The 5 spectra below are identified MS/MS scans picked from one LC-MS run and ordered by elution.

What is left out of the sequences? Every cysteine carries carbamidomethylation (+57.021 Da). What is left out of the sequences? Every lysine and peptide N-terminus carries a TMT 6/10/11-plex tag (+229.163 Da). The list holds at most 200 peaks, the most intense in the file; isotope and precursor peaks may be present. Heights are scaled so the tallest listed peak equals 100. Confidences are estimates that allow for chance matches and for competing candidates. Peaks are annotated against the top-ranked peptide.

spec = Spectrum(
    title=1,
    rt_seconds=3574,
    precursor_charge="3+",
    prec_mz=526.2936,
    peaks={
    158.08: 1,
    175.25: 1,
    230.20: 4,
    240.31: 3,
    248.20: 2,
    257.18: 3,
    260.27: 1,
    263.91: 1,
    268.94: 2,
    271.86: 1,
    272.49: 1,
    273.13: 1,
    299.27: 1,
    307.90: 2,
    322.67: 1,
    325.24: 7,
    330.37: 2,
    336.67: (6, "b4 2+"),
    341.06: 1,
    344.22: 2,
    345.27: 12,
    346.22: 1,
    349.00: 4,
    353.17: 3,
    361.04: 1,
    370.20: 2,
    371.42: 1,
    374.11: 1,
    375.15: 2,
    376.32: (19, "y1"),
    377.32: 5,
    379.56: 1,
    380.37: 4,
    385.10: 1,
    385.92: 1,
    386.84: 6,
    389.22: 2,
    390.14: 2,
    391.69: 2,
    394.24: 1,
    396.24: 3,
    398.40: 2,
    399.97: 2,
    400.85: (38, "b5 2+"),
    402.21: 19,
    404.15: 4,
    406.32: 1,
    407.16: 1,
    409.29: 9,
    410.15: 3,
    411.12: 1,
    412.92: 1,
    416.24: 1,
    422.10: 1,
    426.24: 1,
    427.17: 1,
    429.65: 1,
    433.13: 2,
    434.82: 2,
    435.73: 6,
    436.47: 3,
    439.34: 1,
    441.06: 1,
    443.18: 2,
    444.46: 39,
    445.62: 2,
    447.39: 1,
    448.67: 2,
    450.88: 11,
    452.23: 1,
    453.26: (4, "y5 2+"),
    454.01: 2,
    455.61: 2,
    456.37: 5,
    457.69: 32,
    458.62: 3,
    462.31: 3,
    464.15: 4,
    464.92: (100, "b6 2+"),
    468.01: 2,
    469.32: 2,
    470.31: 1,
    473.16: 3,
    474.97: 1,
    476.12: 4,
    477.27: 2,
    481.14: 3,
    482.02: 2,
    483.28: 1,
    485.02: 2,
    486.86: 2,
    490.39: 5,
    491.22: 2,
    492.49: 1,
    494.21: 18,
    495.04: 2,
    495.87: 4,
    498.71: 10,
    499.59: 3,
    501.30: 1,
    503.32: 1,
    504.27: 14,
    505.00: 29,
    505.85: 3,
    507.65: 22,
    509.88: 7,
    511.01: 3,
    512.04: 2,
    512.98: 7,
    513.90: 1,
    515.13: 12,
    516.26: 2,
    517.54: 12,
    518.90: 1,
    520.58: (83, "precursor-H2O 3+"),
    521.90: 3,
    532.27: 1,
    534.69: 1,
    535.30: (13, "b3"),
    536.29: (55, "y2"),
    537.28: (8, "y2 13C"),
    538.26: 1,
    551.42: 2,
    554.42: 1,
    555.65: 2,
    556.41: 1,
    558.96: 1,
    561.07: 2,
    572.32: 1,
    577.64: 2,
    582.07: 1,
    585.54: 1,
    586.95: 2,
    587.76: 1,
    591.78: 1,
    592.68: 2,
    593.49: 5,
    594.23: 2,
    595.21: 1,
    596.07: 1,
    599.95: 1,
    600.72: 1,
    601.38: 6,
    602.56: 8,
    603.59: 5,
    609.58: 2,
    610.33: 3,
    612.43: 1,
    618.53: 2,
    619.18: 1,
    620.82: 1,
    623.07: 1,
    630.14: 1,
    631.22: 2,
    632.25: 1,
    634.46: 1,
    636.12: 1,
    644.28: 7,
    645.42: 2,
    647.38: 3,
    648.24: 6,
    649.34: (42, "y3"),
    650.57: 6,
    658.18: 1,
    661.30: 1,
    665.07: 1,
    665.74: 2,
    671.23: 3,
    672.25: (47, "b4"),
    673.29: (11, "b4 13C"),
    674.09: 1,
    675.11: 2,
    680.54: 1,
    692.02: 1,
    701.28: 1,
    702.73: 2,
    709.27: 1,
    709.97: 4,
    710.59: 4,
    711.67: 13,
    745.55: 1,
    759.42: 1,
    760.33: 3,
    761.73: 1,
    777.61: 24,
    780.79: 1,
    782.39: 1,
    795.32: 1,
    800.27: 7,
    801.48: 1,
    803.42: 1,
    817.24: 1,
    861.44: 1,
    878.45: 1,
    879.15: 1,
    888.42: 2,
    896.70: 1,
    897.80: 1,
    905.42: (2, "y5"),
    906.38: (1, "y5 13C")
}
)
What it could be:
* FSAHQQLCK | firm, 99%
Monoisotopic mass: 1575.8597 Da
From protein: Actin-binding protein F (PAPYR_115, A0ABQ8UXR4)
Neutral mass: 1575.859 Da

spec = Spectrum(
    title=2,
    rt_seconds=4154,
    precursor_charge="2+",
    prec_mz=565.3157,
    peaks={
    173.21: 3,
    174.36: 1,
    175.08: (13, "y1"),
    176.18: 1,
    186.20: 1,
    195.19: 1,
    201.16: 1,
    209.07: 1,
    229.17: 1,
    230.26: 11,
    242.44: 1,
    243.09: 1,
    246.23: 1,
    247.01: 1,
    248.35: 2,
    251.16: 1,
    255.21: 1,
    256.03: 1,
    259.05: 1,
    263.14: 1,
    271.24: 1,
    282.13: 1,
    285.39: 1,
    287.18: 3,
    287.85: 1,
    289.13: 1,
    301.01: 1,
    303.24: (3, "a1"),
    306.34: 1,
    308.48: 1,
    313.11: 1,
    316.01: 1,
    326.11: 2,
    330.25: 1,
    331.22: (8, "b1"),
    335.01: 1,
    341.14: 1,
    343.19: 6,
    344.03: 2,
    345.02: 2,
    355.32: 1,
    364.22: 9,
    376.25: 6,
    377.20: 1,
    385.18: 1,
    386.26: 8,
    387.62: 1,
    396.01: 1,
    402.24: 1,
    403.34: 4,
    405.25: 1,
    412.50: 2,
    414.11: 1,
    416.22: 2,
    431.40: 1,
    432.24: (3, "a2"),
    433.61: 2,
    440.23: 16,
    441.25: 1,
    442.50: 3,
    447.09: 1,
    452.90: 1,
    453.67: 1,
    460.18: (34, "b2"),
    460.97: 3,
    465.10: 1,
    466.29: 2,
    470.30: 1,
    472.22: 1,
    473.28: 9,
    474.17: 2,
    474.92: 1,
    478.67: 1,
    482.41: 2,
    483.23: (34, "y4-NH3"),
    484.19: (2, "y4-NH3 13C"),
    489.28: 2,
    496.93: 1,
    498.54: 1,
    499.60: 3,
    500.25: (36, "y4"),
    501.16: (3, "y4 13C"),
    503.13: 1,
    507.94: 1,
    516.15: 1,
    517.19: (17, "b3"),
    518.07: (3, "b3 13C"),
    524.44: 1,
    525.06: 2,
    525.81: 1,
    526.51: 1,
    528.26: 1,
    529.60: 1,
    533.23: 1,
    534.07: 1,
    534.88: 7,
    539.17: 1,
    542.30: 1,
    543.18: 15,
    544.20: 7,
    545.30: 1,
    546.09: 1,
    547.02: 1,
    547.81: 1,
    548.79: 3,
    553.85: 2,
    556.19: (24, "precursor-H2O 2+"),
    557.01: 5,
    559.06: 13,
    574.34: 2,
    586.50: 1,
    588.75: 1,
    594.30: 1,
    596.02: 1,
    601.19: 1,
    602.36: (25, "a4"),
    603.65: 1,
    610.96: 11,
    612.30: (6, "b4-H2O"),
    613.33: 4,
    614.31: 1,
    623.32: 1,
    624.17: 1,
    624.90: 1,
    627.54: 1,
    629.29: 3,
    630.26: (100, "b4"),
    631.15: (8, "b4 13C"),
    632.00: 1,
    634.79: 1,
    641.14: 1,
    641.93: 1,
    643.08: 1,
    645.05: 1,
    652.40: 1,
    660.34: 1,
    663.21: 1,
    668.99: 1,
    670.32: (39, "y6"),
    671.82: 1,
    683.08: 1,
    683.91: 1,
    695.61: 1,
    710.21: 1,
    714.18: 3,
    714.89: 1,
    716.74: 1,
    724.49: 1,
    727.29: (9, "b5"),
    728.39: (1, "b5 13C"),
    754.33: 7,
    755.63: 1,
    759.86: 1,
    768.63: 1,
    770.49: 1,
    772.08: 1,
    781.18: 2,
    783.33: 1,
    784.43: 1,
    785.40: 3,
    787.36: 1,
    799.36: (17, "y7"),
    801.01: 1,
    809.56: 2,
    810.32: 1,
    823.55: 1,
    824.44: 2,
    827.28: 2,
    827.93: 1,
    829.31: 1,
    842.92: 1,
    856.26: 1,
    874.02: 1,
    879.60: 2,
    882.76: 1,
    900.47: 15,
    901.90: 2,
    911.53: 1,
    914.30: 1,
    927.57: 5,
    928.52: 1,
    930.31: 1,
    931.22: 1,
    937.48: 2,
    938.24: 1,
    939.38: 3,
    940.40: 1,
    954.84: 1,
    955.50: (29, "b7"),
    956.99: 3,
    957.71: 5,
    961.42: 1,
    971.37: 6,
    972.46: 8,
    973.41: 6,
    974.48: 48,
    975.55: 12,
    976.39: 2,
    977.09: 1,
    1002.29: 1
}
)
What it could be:
* TEGLPPMR | firm, 99%
Monoisotopic mass: 1128.6164 Da
From protein: Citrate lyase alpha chain (PAPYR_9652, A0ABQ8U7X2)
Neutral mass: 1128.617 Da

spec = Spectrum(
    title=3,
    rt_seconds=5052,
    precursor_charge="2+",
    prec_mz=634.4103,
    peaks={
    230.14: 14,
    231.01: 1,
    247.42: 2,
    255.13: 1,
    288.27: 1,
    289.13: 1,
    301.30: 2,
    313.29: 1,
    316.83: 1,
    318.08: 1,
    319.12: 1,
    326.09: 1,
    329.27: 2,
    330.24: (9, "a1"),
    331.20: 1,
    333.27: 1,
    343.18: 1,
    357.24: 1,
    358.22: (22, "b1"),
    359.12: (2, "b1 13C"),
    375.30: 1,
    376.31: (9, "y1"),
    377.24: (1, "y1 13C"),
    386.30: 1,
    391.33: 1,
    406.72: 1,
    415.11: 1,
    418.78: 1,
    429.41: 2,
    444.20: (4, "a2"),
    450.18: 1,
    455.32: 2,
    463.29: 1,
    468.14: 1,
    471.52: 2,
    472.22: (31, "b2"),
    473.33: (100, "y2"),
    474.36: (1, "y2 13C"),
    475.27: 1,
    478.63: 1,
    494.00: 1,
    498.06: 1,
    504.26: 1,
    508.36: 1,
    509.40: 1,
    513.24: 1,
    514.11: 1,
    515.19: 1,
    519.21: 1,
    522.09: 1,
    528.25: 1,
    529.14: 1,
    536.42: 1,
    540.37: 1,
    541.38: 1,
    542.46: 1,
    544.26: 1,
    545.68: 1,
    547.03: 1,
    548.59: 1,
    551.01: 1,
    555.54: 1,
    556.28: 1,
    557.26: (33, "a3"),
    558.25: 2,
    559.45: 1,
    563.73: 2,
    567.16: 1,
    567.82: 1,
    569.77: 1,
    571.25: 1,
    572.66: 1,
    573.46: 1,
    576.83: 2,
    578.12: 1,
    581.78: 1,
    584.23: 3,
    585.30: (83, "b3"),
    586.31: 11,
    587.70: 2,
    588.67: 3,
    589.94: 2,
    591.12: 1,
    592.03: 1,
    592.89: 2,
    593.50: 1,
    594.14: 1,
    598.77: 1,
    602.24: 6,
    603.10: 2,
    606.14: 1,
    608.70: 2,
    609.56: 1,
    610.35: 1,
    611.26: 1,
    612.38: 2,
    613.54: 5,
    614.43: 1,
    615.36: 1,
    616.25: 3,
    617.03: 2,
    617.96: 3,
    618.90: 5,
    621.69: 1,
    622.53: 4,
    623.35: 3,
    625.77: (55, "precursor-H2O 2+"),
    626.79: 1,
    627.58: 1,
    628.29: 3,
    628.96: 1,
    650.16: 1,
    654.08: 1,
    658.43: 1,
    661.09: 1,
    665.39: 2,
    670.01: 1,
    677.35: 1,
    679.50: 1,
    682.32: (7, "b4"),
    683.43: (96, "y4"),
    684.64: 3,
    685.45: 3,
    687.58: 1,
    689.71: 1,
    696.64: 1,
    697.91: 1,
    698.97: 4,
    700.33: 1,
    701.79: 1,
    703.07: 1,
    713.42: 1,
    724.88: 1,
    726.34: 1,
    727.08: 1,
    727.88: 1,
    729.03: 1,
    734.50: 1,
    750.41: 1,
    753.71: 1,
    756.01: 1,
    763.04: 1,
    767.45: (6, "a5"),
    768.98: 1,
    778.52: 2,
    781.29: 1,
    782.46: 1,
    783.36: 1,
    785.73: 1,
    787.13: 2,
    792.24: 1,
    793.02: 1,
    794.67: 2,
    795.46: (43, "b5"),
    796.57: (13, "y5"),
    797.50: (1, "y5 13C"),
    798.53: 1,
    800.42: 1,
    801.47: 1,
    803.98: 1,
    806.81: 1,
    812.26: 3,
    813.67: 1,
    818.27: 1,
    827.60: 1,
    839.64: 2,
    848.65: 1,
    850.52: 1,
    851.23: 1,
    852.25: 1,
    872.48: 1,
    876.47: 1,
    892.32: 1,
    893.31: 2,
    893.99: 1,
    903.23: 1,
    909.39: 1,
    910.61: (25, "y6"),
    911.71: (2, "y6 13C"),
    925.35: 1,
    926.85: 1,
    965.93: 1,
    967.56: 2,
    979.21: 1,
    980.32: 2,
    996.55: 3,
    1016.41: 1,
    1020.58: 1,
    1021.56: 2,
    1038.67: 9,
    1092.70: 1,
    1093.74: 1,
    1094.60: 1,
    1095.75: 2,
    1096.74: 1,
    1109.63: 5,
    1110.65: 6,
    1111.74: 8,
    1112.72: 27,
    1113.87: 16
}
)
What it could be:
* QNLPLPK | firm, 99%
Monoisotopic mass: 1266.8066 Da
From protein: Beta-ketoacyl synthase (PAPYR_159, A0ABQ8UV11)
Neutral mass: 1266.806 Da

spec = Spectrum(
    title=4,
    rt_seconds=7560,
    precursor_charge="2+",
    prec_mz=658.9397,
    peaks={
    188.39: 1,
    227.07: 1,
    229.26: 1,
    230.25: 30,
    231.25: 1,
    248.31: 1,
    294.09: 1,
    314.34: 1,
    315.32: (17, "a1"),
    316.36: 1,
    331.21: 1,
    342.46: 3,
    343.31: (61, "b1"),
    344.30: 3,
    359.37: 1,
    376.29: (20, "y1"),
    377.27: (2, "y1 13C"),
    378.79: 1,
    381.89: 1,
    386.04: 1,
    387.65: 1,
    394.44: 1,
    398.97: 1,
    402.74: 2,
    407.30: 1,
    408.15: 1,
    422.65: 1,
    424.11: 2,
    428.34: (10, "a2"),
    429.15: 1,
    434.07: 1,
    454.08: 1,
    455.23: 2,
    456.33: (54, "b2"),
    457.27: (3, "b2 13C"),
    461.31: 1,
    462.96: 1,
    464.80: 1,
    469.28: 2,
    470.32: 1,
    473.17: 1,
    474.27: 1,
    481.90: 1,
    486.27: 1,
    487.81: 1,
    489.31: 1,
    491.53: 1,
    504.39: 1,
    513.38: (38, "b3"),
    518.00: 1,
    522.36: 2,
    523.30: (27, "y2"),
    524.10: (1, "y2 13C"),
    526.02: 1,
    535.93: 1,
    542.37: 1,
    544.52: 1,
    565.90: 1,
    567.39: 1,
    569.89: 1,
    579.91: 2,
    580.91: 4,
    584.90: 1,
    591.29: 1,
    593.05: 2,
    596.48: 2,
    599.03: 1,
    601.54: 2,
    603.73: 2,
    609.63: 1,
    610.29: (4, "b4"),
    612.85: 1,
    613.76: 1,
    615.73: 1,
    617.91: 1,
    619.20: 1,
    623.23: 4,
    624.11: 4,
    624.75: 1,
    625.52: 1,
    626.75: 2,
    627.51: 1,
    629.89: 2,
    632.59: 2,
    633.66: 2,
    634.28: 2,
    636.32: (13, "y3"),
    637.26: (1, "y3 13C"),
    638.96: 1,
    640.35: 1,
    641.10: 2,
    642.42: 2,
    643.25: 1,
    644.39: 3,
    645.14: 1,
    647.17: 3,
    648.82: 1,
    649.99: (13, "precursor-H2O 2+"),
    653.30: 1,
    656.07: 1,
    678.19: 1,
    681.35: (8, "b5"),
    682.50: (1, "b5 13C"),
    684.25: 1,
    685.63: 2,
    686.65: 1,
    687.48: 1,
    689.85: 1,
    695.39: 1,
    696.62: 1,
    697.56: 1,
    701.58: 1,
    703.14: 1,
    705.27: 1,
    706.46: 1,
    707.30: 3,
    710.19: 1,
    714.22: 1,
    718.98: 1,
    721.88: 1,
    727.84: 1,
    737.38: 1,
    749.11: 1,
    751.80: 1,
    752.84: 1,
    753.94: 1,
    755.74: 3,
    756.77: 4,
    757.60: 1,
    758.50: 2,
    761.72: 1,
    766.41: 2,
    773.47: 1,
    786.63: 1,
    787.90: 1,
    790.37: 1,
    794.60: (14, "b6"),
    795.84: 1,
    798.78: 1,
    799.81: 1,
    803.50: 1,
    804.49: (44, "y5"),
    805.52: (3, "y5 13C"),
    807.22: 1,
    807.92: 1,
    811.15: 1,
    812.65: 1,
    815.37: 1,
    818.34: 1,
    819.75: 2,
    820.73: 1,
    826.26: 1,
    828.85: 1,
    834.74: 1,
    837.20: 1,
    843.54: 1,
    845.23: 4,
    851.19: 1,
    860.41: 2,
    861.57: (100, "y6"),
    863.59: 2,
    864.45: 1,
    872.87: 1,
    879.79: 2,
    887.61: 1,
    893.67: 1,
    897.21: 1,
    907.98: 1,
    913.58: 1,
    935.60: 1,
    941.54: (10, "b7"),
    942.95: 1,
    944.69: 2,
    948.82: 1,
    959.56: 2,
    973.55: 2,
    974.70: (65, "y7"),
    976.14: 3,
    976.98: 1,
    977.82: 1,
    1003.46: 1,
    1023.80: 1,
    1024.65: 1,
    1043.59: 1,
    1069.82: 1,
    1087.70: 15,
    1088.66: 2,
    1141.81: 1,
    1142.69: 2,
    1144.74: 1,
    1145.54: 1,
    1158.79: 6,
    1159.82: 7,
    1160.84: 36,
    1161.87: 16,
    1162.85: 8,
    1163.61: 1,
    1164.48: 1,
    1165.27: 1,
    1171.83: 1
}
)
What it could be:
* LIGPALFK | firm, 99%
Monoisotopic mass: 1315.8633 Da
From protein: Prefoldin beta subunit (PAPYR_2486, A0ABQ8UU05)
Neutral mass: 1315.865 Da

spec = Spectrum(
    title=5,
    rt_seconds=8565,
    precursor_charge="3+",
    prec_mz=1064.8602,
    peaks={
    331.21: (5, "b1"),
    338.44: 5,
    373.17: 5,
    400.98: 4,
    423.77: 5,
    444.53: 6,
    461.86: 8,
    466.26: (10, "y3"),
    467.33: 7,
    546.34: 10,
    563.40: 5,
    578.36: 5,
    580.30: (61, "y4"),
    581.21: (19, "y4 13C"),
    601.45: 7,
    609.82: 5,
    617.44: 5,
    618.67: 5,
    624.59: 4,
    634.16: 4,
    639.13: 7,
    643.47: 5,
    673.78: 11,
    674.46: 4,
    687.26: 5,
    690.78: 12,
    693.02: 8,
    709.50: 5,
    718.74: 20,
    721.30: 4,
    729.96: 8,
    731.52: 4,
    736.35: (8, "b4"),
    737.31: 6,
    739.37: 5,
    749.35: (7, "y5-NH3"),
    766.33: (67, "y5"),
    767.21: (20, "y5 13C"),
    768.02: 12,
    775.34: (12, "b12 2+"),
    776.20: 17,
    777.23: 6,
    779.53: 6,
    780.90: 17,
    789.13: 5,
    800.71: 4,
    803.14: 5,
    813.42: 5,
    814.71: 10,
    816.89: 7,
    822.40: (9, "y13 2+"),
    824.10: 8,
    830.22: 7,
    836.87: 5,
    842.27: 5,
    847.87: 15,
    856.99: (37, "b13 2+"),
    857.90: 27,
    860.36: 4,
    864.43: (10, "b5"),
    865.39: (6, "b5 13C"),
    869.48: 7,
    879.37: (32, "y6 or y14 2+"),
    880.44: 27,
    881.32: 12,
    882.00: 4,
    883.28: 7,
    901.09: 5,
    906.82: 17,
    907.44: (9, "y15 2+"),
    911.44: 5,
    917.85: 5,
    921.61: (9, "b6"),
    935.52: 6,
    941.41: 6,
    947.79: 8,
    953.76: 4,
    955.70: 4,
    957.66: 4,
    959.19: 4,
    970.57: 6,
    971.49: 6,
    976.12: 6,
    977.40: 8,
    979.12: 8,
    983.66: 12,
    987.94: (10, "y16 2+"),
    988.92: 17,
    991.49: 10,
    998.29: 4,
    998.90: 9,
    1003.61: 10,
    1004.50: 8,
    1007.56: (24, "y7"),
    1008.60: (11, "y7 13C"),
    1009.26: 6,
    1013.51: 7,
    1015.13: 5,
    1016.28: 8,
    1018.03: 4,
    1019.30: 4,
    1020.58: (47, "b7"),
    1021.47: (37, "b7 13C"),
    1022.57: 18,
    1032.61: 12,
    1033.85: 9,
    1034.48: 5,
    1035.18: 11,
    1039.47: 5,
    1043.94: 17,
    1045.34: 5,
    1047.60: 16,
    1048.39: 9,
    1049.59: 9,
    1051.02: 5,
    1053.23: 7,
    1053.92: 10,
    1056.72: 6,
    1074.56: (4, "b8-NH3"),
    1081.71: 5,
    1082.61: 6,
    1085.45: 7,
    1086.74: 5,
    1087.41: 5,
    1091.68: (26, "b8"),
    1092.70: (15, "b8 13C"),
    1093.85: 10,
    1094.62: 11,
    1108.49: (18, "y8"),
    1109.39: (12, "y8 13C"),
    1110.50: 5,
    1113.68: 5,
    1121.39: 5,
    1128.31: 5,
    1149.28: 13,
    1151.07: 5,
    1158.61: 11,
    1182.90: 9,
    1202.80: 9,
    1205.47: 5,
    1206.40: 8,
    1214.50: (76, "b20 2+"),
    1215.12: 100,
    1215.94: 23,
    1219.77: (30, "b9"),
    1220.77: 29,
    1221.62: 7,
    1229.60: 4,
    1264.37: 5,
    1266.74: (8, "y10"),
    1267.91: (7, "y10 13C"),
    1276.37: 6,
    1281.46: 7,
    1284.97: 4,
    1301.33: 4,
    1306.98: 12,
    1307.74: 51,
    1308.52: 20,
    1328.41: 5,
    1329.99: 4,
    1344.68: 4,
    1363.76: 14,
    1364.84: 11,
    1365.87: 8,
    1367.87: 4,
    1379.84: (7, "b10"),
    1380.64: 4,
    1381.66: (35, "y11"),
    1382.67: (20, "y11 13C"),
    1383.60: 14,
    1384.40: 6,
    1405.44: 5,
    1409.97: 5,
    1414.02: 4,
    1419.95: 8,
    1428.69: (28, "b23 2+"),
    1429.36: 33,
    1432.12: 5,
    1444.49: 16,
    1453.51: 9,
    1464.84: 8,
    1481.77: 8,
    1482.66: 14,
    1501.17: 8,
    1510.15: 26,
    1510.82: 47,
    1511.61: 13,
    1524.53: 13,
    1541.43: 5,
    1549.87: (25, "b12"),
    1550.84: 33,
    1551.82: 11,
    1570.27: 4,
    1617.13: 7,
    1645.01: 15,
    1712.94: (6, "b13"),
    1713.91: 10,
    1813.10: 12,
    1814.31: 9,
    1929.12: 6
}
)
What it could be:
* TIYEQGVAQCGLYVDSATQLWNQYR | firm, 99%
Monoisotopic mass: 3191.5549 Da
From protein: RRM domain-containing protein (PAPYR_166, A0ABQ8V1I8)
Neutral mass: 3191.559 Da

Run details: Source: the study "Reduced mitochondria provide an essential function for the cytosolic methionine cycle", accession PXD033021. Derived from Paratrimastix pyriformis. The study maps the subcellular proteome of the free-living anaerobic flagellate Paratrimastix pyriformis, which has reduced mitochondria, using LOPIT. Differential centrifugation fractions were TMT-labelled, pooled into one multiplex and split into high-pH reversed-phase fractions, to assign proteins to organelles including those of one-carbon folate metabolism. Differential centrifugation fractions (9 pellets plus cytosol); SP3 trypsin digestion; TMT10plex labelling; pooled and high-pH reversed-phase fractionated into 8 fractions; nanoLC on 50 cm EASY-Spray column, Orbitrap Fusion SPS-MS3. Sample details: material: cells; tmt channels: differential centrifugation subcellular fractions (LOPIT). The digestion used trypsin. Mass spectrometer: Orbitrap Fusion. Fragmentation method: CID. Expect fragment mass errors of up to 0.5 m/z.